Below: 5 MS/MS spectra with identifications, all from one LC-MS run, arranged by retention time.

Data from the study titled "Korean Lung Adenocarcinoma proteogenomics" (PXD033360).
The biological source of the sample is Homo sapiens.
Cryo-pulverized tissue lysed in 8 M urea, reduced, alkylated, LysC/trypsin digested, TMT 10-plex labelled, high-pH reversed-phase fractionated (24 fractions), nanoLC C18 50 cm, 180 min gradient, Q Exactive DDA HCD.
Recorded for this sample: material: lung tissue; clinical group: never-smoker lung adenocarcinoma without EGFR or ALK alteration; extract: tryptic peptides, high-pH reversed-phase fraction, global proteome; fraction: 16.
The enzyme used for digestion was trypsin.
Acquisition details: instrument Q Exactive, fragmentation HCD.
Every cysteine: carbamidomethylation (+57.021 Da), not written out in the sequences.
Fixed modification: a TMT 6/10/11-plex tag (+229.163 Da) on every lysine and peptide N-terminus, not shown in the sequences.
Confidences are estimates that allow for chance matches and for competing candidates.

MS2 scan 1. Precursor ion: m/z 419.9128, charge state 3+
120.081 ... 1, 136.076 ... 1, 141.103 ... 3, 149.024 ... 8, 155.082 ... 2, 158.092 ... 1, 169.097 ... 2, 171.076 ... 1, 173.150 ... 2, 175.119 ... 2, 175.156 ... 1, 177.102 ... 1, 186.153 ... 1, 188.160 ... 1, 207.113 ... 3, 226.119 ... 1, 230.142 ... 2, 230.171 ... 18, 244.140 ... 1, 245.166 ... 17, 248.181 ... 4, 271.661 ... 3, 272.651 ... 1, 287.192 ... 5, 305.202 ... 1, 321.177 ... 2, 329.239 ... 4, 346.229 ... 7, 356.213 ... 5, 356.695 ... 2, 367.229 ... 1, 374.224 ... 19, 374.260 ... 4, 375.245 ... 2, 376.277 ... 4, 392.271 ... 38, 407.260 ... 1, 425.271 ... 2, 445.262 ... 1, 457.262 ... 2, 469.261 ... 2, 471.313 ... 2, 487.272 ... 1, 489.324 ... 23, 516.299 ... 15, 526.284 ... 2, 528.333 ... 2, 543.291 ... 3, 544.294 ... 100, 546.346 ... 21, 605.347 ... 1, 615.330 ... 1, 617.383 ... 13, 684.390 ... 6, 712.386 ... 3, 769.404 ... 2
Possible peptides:
1. GSP[Oxidation]GPAGP[Oxidation]K, probability 90%
Calculated monoisotopic mass: 1256.7130 Da
Precursor mass error: +2.8 ppm
Matched intensity: 73%
Residues the ladder does not order: none
Assigned peaks:
120.081 ... 1 [?], 136.076 ... 1 [?], 141.103 ... 3 [internal PA-28], 149.024 ... 8 [?], 155.082 ... 2 [internal GP], 158.092 ... 1 [?], 169.097 ... 2 [internal PA], 171.076 ... 1 [internal P[Oxidation]G], 173.150 ... 2 [?], 175.119 ... 2 [?], 175.156 ... 1 [?], 177.102 ... 1 [?], 186.153 ... 1 [?], 188.160 ... 1 [?], 207.113 ... 3 [?], 226.119 ... 1 [internal GPA], 230.142 ... 2 [?], 230.171 ... 18 [whole tag], 244.140 ... 1 [?], 245.166 ... 17 [y2^2+], 248.181 ... 4 [?], 271.661 ... 3 [?], 272.651 ... 1 [?], 287.192 ... 5 [b1], 305.202 ... 1 [?], 321.177 ... 2 [?], 329.239 ... 4 [?], 346.229 ... 7 [a2], 356.213 ... 5 [b2-18], 356.695 ... 2 [?], 367.229 ... 1 [?], 374.224 ... 19 [b2], 374.260 ... 4 [?], 375.245 ... 2 [?], 376.277 ... 4 [y1], 392.271 ... 38 [?], 407.260 ... 1 [?], 425.271 ... 2 [?], 445.262 ... 1 [?], 457.262 ... 2 [?], 469.261 ... 2 [b3-18], 471.313 ... 2 [y2-18], 487.272 ... 1 [b3], 489.324 ... 23 [y2], 516.299 ... 15 [a4], 526.284 ... 2 [b4-18], 528.333 ... 2 [y3-18], 543.291 ... 3 [?], 544.294 ... 100 [b4], 546.346 ... 21 [y3], 605.347 ... 1 [?], 615.330 ... 1 [?], 617.383 ... 13 [y4], 684.390 ... 6 [a6], 712.386 ... 3 [b6], 769.404 ... 2 [b7]

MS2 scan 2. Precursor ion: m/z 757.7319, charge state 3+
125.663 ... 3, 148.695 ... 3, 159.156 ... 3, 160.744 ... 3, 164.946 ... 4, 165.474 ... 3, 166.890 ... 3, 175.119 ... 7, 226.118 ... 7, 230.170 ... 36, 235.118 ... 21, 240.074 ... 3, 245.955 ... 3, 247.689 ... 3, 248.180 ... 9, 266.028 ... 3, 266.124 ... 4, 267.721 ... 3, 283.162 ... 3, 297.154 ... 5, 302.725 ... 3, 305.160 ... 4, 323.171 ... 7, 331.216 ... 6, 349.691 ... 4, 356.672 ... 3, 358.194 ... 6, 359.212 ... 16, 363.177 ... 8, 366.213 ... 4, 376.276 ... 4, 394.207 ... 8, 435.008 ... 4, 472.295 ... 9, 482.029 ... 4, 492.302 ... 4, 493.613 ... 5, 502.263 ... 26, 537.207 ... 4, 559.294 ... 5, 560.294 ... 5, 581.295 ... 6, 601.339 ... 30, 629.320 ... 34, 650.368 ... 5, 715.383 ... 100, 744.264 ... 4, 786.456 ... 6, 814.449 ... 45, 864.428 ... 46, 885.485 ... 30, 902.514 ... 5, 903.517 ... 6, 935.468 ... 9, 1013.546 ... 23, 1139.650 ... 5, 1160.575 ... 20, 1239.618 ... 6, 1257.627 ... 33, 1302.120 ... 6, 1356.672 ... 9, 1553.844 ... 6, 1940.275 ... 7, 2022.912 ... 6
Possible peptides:
1. ELENVAQPPQAPHQPTER selected as M+1, probability 99%
Calculated monoisotopic mass: 2269.1654 Da
Matched intensity: 76%
Residues the ladder does not order: P9-Q10, P12-Q14, P15-E17
Assigned peaks:
125.663 ... 3 [?], 148.695 ... 3 [?], 159.156 ... 3 [?], 160.744 ... 3 [?], 164.946 ... 4 [?], 165.474 ... 3 [?], 166.890 ... 3 [?], 175.119 ... 7 [y1], 226.118 ... 7 [internal QP], 230.170 ... 36 [whole tag], 235.118 ... 21 [internal PH], 240.074 ... 3 [?], 245.955 ... 3 [?], 247.689 ... 3 [?], 248.180 ... 9 [?], 266.028 ... 3 [?], 266.124 ... 4 [internal HQ], 267.721 ... 3 [?], 283.162 ... 3 [?], 297.154 ... 5 [internal AQP], 302.725 ... 3 [?], 305.160 ... 4 [?], 323.171 ... 7 [internal QPP], 331.216 ... 6 [a1], 349.691 ... 4 [?], 356.672 ... 3 [?], 358.194 ... 6 [?], 359.212 ... 16 [b1], 363.177 ... 8 [internal PHQ], 366.213 ... 4 [?], 376.276 ... 4 [?], 394.207 ... 8 [internal AQPP], 435.008 ... 4 [?], 472.295 ... 9 [b2], 482.029 ... 4 [?], 492.302 ... 4 [?], 493.613 ... 5 [?], 502.263 ... 26 [y4], 537.207 ... 4 [?], 559.294 ... 5 [?], 560.294 ... 5 [?], 581.295 ... 6 [?], 601.339 ... 30 [b3], 629.320 ... 34 [y11^2+], 650.368 ... 5 [?], 715.383 ... 100 [b4], 744.264 ... 4 [?], 786.456 ... 6 [a5], 814.449 ... 45 [b5], 864.428 ... 46 [y7], 885.485 ... 30 [b6], 902.514 ... 5 [?], 903.517 ... 6 [?], 935.468 ... 9 [y8], 1013.546 ... 23 [b7], 1139.650 ... 5 [?], 1160.575 ... 20 [y10], 1239.618 ... 6 [y11-18], 1257.627 ... 33 [y11], 1302.120 ... 6 [?], 1356.672 ... 9 [?], 1553.844 ... 6 [?], 1940.275 ... 7 [?], 2022.912 ... 6 [?]

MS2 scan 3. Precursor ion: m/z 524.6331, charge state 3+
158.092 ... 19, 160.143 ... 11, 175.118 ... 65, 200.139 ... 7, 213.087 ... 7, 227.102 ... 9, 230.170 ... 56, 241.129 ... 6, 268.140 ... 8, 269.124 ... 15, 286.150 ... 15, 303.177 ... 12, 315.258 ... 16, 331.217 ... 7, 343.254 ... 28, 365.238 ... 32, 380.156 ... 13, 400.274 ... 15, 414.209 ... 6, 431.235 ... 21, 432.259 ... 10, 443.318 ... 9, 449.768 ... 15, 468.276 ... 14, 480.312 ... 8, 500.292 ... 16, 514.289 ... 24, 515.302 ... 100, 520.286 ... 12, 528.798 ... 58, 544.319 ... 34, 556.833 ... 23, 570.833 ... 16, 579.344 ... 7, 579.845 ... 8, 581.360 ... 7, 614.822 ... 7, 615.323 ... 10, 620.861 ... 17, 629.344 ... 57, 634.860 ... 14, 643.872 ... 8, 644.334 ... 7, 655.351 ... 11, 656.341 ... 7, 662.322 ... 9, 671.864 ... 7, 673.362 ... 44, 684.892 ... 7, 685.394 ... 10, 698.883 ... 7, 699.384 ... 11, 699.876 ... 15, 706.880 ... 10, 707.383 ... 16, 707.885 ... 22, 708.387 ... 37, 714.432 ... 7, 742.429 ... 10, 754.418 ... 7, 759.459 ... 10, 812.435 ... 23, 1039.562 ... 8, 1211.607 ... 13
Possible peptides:
1. IGDNLRELQQR selected as M+1, probability 99%
Calculated monoisotopic mass: 1569.8790 Da
Matched intensity: 64%
Residues the ladder does not order: none
Assigned peaks:
158.092 ... 19 [y1-17], 160.143 ... 11 [?], 175.118 ... 65 [y1], 200.139 ... 7 [?], 213.087 ... 7 [?], 227.102 ... 9 [?], 230.170 ... 56 [whole tag], 241.129 ... 6 [?], 268.140 ... 8 [?], 269.124 ... 15 [?], 286.150 ... 15 [y2-17], 303.177 ... 12 [y2], 315.258 ... 16 [a1], 331.217 ... 7 [?], 343.254 ... 28 [b1], 365.238 ... 32 [?], 380.156 ... 13 [?], 400.274 ... 15 [b2], 414.209 ... 6 [y3-17], 431.235 ... 21 [y3], 432.259 ... 10 [?], 443.318 ... 9 [?], 449.768 ... 15 [b6^2+], 468.276 ... 14 [?], 480.312 ... 8 [?], 500.292 ... 16 [?], 514.289 ... 24 [b7^2+], 515.302 ... 100 [b3], 520.286 ... 12 [y8-17^2+], 528.798 ... 58 [y8^2+], 544.319 ... 34 [y4], 556.833 ... 23 [?], 570.833 ... 16 [b8^2+], 579.344 ... 7 [?], 579.845 ... 8 [?], 581.360 ... 7 [?], 614.822 ... 7 [y10^2+], 615.323 ... 10 [y10^2+ iso1], 620.861 ... 17 [?], 629.344 ... 57 [b4], 634.860 ... 14 [b9^2+], 643.872 ... 8 [?], 644.334 ... 7 [?], 655.351 ... 11 [y5-18], 656.341 ... 7 [?], 662.322 ... 9 [?], 671.864 ... 7 [?], 673.362 ... 44 [y5], 684.892 ... 7 [?], 685.394 ... 10 [?], 698.883 ... 7 [b10^2+], 699.384 ... 11 [b10^2+ iso1], 699.876 ... 15 [?], 706.880 ... 10 [?], 707.383 ... 16 [?], 707.885 ... 22 [?], 708.387 ... 37 [?], 714.432 ... 7 [a5], 742.429 ... 10 [b5], 754.418 ... 7 [?], 759.459 ... 10 [?], 812.435 ... 23 [y6-17], 1039.562 ... 8 [y8-17], 1211.607 ... 13 [y10-17]

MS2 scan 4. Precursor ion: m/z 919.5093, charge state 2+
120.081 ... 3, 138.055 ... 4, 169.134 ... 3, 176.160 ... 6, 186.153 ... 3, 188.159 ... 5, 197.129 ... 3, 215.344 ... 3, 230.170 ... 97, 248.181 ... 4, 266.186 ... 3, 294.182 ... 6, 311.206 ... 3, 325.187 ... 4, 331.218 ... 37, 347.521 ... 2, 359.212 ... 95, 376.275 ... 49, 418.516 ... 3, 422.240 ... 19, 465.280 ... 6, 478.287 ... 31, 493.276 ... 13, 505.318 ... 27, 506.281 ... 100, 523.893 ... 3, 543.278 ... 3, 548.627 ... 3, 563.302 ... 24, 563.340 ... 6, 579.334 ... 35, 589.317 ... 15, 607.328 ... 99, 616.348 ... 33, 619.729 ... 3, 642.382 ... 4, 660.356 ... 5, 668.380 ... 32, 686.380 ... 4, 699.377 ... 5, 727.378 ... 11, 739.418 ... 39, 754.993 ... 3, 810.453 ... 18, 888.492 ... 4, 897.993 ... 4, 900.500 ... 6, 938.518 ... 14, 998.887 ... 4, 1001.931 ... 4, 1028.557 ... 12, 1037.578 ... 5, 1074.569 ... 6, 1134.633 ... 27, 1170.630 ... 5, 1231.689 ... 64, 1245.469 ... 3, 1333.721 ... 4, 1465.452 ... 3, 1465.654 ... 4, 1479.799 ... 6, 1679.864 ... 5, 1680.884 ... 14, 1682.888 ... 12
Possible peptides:
1. EFTPPVQAAYQ[Deamidated]K, probability 99%
Calculated monoisotopic mass: 1837.0027 Da
Precursor mass error: +0.7 ppm
Matched intensity: 83%
Residues the ladder does not order: none
Assigned peaks:
120.081 ... 3 [imm. F], 138.055 ... 4 [?], 169.134 ... 3 [internal PV-28], 176.160 ... 6 [?], 186.153 ... 3 [?], 188.159 ... 5 [?], 197.129 ... 3 [internal PV], 215.344 ... 3 [?], 230.170 ... 97 [whole tag], 248.181 ... 4 [?], 266.186 ... 3 [?], 294.182 ... 6 [internal PPV], 311.206 ... 3 [?], 325.187 ... 4 [internal PVQ], 331.218 ... 37 [a1], 347.521 ... 2 [?], 359.212 ... 95 [b1], 376.275 ... 49 [y1], 418.516 ... 3 [?], 422.240 ... 19 [internal PPVQ], 465.280 ... 6 [?], 478.287 ... 31 [a2], 493.276 ... 13 [internal PPVQA], 505.318 ... 27 [y2], 506.281 ... 100 [b2], 523.893 ... 3 [?], 543.278 ... 3 [?], 548.627 ... 3 [?], 563.302 ... 24 [?], 563.340 ... 6 [?], 579.334 ... 35 [a3], 589.317 ... 15 [b3-18], 607.328 ... 99 [b3], 616.348 ... 33 [y9^2+], 619.729 ... 3 [?], 642.382 ... 4 [?], 660.356 ... 5 [?], 668.380 ... 32 [y3], 686.380 ... 4 [?], 699.377 ... 5 [?], 727.378 ... 11 [?], 739.418 ... 39 [y4], 754.993 ... 3 [?], 810.453 ... 18 [y5], 888.492 ... 4 [?], 897.993 ... 4 [?], 900.500 ... 6 [b6], 938.518 ... 14 [y6], 998.887 ... 4 [?], 1001.931 ... 4 [?], 1028.557 ... 12 [b7], 1037.578 ... 5 [y7], 1074.569 ... 6 [?], 1134.633 ... 27 [y8], 1170.630 ... 5 [b9], 1231.689 ... 64 [y9], 1245.469 ... 3 [?], 1333.721 ... 4 [?], 1465.452 ... 3 [?], 1465.654 ... 4 [?], 1479.799 ... 6 [y11], 1679.864 ... 5 [?], 1680.884 ... 14 [?], 1682.888 ... 12 [?]

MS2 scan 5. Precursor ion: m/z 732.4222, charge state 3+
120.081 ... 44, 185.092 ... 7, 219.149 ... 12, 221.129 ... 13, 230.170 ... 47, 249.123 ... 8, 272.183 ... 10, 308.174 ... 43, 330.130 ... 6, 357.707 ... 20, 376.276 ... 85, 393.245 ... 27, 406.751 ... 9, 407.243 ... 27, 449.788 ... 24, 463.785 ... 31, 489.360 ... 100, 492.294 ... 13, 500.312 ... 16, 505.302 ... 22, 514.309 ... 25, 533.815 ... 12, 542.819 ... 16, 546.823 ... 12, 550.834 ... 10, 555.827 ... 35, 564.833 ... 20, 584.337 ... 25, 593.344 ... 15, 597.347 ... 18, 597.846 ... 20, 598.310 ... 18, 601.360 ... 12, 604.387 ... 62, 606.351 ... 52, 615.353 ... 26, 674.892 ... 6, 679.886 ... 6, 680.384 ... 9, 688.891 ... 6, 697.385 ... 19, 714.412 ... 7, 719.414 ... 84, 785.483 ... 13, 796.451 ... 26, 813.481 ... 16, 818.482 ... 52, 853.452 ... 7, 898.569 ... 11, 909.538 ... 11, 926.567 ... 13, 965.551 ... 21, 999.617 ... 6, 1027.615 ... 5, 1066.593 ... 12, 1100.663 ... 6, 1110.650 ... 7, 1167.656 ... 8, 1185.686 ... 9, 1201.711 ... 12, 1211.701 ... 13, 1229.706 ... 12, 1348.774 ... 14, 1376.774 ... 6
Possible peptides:
1. NRDVVLTTTFVDDIK selected as M+1, probability 99%
Calculated monoisotopic mass: 2193.2411 Da
Matched intensity: 79%
Residues the ladder does not order: N1-R2
Assigned peaks:
120.081 ... 44 [imm. F], 185.092 ... 7 [?], 219.149 ... 12 [?], 221.129 ... 13 [internal TF-28], 230.170 ... 47 [whole tag], 249.123 ... 8 [internal TF], 272.183 ... 10 [?], 308.174 ... 43 [b3^2+], 330.130 ... 6 [internal VDD], 357.707 ... 20 [b4^2+], 376.276 ... 85 [y1], 393.245 ... 27 [?], 406.751 ... 9 [?], 407.243 ... 27 [b5^2+], 449.788 ... 24 [?], 463.785 ... 31 [b6^2+], 489.360 ... 100 [y2], 492.294 ... 13 [?], 500.312 ... 16 [b2], 505.302 ... 22 [b7-18^2+], 514.309 ... 25 [b7^2+], 533.815 ... 12 [?], 542.819 ... 16 [?], 546.823 ... 12 [?], 550.834 ... 10 [?], 555.827 ... 35 [b8-18^2+], 564.833 ... 20 [b8^2+], 584.337 ... 25 [?], 593.344 ... 15 [?], 597.347 ... 18 [?], 597.846 ... 20 [?], 598.310 ... 18 [b3-17], 601.360 ... 12 [?], 604.387 ... 62 [y3], 606.351 ... 52 [b9-18^2+], 615.353 ... 26 [?], 674.892 ... 6 [?], 679.886 ... 6 [b10-18^2+], 680.384 ... 9 [b10-17^2+], 688.891 ... 6 [b10^2+], 697.385 ... 19 [b4-17], 714.412 ... 7 [b4], 719.414 ... 84 [y4], 785.483 ... 13 [a5], 796.451 ... 26 [b5-17], 813.481 ... 16 [b5], 818.482 ... 52 [y5], 853.452 ... 7 [b13^2+], 898.569 ... 11 [a6], 909.538 ... 11 [b6-17], 926.567 ... 13 [b6], 965.551 ... 21 [y6], 999.617 ... 6 [a7], 1027.615 ... 5 [b7], 1066.593 ... 12 [y7], 1100.663 ... 6 [?], 1110.650 ... 7 [b8-18], 1167.656 ... 8 [y8], 1185.686 ... 9 [?], 1201.711 ... 12 [a9], 1211.701 ... 13 [b9-18], 1229.706 ... 12 [b9], 1348.774 ... 14 [a10], 1376.774 ... 6 [b10]